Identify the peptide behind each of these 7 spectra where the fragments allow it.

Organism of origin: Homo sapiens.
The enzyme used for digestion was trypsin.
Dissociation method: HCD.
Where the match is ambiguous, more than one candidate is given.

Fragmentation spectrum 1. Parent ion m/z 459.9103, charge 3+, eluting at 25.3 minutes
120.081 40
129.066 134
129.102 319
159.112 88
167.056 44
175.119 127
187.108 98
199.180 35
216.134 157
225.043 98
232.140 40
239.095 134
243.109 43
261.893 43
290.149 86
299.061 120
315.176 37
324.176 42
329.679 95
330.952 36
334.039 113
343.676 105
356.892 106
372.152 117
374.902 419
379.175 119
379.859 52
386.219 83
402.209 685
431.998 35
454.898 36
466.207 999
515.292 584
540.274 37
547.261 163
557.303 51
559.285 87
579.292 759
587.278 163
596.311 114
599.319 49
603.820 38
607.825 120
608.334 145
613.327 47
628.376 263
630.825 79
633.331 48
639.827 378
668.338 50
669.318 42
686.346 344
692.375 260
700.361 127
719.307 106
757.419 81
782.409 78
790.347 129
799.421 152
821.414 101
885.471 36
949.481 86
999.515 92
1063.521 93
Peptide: VSKNQELLSM(ox)GR
ID confidence: 0.99
Modifications: oxidation on M10
Intensity explained: 66%
Order not shown by the fragments: none
Explained peaks: 175.119: y1, 232.140: y2, 379.175: y3, 466.207: y4, 579.292: y5, 290.149: y5 2+, 692.375: y6, 821.414: y7, 949.481: y8, 1063.521: y9, 596.311: y10 2+, 639.827: y11 2+, 187.108: b2, 557.303: b5, 686.346: b6, 343.676: b6 2+, 315.176: y3-CH4SO, 515.292: y5-CH4SO, 628.376: y6-CH4SO, 757.419: y7-CH4SO, 402.209: y7-H2O 2+, 999.515: y9-CH4SO, 607.825: y11-CH4SO 2+, 630.825: y11-H2O 2+, 540.274: b5-NH3, 668.338: b6-H2O, 669.318: b6-NH3, 782.409: b7-NH3, 159.112: a2, 216.134: internal SK, 243.109: internal NQ, 372.152: internal NQE

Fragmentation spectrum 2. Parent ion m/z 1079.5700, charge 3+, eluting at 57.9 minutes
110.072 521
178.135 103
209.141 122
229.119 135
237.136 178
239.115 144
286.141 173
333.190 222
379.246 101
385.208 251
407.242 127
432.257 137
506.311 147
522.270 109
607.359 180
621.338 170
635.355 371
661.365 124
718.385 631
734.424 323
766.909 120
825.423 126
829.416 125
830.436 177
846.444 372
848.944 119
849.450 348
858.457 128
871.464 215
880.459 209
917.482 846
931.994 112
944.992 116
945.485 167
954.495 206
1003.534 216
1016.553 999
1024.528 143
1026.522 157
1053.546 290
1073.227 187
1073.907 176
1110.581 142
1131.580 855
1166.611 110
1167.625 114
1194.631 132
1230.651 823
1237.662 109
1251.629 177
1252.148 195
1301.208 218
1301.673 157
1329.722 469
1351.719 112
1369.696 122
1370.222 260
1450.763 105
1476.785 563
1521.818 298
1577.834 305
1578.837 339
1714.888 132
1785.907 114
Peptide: IDLGVHVDGFIANVAHTFVVDVAQGTQVTGR selected as M+1
ID confidence: 0.90
Modifications: none
Intensity explained: 81%
Order not shown by the fragments: I1-D2, L3-V5, G9-F10, T26-Q27, T29-R31
Explained peaks: 333.190: y3, 432.257: y4, 661.365: y6, 718.385: y7, 846.444: y8, 917.482: y9, 1016.553: y10, 1131.580: y11, 1230.651: y12, 1329.722: y13, 1476.785: y14, 1577.834: y15, 1714.888: y16, 1785.907: y17, 1251.629: y24 2+, 1369.696: y26 2+, 229.119: b2, 635.355: b6, 734.424: b7, 849.450: b8, 1053.546: b10, 1166.611: b11, 1237.662: b12, 1351.719: b13, 1450.763: b14, 1521.818: b15, 880.459: b17 2+, 1003.534: b19 2+, 1110.581: b21 2+, 829.416: y8-NH3, 848.944: y16-H2O 2+, 871.464: b17-H2O 2+, 944.992: b18-H2O 2+, 945.485: b18-NH3 2+, 607.359: a6, 1073.227: prec-H2O 3+, 209.141: internal VH-CO, 237.136: internal VH, 239.115: internal HT, 286.141: internal DLG, 385.208: internal DLGV, 407.242: internal LGVH, 110.072: imm H, 1578.837: y15 13C

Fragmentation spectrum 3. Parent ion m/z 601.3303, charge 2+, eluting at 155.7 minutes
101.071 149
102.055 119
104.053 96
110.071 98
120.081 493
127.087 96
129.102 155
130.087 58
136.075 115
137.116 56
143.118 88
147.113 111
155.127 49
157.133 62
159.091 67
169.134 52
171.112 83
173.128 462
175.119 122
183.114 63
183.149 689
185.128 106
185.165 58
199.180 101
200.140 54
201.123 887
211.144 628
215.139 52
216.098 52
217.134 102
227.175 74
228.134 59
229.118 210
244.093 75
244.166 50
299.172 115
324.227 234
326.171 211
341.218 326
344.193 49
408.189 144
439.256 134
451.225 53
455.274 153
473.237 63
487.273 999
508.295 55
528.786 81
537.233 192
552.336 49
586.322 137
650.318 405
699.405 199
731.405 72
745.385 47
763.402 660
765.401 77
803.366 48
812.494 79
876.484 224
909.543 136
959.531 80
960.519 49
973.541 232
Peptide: DLPLLIENM(ox)K
ID confidence: 0.99
Modifications: oxidation on M9
Intensity explained: 68%
Order not shown by the fragments: D1-L2, N8-M9
Explained peaks: 147.113: y1, 408.189: y3, 537.233: y4, 650.318: y5, 763.402: y6, 876.484: y7, 973.541: y8, 487.273: y8 2+, 229.118: b2, 326.171: b3, 439.256: b4, 552.336: b5, 129.102: y1-H2O, 130.087: y1-NH3, 344.193: y3-CH4SO, 473.237: y4-CH4SO, 586.322: y5-CH4SO, 699.405: y6-CH4SO, 745.385: y6-H2O, 909.543: y8-CH4SO, 455.274: y8-CH4SO 2+, 201.123: a2, 183.149: internal LP-CO, 199.180: internal LL-CO, 211.144: internal LP, 216.098: internal EN-CO, 227.175: internal LL, 244.093: internal EN, 324.227: internal LPL, 102.055: imm E, 104.053: imm M

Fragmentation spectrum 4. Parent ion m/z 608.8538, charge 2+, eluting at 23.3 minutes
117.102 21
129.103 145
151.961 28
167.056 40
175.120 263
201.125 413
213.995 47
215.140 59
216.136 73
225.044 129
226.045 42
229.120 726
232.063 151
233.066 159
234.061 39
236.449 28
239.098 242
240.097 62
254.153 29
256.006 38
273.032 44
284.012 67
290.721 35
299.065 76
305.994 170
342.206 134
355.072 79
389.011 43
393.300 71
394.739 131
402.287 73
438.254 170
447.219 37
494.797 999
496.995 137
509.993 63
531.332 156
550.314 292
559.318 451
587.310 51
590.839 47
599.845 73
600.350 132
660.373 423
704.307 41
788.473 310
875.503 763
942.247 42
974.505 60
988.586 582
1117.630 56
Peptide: VELSKEEVKR
ID confidence: 0.99
Modifications: none
Intensity explained: 71%
Order not shown by the fragments: V8-K9
Explained peaks: 175.120: y1, 402.287: y3, 531.332: y4, 660.373: y5, 788.473: y6, 394.739: y6 2+, 875.503: y7, 438.254: y7 2+, 988.586: y8, 494.797: y8 2+, 1117.630: y9, 559.318: y9 2+, 229.120: b2, 342.206: b3, 550.314: y9-H2O 2+, 201.125: a2, 599.845: prec-H2O 2+, 216.136: internal SK

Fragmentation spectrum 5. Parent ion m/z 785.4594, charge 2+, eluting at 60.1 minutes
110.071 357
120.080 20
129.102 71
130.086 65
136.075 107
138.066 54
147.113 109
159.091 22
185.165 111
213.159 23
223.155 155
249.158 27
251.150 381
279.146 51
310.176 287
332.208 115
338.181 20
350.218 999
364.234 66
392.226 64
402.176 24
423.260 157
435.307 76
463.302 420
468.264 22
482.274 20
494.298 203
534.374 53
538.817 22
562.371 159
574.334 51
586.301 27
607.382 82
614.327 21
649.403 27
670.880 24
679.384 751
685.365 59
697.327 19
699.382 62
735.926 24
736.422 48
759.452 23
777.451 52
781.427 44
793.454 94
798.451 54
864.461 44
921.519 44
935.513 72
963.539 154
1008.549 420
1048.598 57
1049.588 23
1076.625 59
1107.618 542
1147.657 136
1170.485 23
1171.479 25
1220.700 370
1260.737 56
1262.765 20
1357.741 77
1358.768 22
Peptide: VLHLVSQWIALYK
ID confidence: 0.99
Modifications: none
Intensity explained: 87%
Order not shown by the fragments: none
Explained peaks: 147.113: y1, 310.176: y2, 423.260: y3, 494.298: y4, 607.382: y5, 793.454: y6, 921.519: y7, 1008.549: y8, 1107.618: y9, 1220.700: y10, 679.384: y11 2+, 735.926: y12 2+, 213.159: b2, 350.218: b3, 463.302: b4, 562.371: b5, 649.403: b6, 963.539: b8, 482.274: b8 2+, 1076.625: b9, 538.817: b9 2+, 1147.657: b10, 574.334: b10 2+, 1260.737: b11, 129.102: y1-H2O, 130.086: y1-NH3, 332.208: b3-H2O, 759.452: b7-H2O, 185.165: a2, 435.307: a4, 534.374: a5, 223.155: internal LH-CO, 251.150: internal LH, 364.234: internal LHL, 402.176: internal SQW, 110.071: imm H, 136.075: imm Y, 159.091: imm W

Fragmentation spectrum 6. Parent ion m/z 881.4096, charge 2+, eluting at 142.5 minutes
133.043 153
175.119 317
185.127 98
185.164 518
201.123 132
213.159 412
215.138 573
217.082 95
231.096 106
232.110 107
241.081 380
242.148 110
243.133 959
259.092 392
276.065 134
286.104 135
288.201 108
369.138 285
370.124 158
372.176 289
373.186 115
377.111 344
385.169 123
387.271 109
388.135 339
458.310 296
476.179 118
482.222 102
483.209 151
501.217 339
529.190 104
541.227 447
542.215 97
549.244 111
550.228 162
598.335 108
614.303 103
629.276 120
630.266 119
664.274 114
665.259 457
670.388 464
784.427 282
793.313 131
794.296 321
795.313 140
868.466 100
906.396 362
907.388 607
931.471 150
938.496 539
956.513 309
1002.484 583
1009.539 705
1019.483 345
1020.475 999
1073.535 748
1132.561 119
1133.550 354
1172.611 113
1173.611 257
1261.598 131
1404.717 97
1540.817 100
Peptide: LEEEQIILEDQ(deam)NC(cam)K
ID confidence: 0.60
Lower-ranked matches: LEEEQIILEDQN(deam)C(cam)K (0.35)
Too few site-determining ions to place the modification firmly.
Explained peaks (top candidate): 550.228: y4, 665.259: y5, 794.296: y6, 907.388: y7, 1020.475: y8, 1133.550: y9, 1261.598: y10, 243.133: b2, 372.176: b3, 501.217: b4, 629.276: b5, 483.209: b4-H2O, 215.138: a2, 370.124: internal EEE-H2O, 388.135: internal EEE, 133.043: imm C(cam)

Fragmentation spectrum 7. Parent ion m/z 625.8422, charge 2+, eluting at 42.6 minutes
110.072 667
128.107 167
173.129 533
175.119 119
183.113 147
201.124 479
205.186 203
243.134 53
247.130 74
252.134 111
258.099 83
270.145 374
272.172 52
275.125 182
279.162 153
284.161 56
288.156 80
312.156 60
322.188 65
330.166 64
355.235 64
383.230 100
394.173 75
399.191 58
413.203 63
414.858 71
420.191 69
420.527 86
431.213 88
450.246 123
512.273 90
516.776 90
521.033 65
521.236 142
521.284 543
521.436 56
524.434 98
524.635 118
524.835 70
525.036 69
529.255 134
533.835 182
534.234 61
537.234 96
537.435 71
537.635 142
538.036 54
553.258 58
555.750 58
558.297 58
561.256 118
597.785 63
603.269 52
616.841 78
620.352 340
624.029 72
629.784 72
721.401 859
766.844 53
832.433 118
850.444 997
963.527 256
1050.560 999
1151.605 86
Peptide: VTSLETVAQFR
ID confidence: 0.99
Modifications: none
Intensity explained: 62%
Order not shown by the fragments: none
Explained peaks: 175.119: y1, 322.188: y2, 450.246: y3, 521.284: y4, 620.352: y5, 721.401: y6, 850.444: y7, 963.527: y8, 1050.560: y9, 1151.605: y10, 201.124: b2, 288.156: b3, 832.433: y7-H2O, 516.776: y9-H2O 2+, 183.113: b2-H2O, 270.145: b3-H2O, 383.230: b4-H2O, 512.273: b5-H2O, 173.129: a2, 616.841: prec-H2O 2+, 243.134: internal LE, 312.156: internal SLE-H2O, 330.166: internal SLE, 431.213: internal TSLE